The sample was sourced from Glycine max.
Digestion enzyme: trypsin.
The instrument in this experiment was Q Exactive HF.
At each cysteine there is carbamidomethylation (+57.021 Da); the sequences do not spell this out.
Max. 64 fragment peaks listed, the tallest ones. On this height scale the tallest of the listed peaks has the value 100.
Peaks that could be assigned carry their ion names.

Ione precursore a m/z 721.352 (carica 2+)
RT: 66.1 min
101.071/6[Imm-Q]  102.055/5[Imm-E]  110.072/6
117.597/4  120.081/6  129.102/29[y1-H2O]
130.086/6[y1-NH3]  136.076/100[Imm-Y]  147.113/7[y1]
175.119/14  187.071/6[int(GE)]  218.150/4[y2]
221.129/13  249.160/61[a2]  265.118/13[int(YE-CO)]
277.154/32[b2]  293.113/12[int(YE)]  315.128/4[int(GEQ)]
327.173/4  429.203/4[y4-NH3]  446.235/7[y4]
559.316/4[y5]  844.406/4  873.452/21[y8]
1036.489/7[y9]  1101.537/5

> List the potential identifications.
#1 LYEYGEQLNNAK (very strong)

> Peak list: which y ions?
y1, y2, y4, y5, y8 and y9.

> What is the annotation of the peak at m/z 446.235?
That's y4 at m/z 446.235, in other words the last 4 residues (NNAK), charge 1+.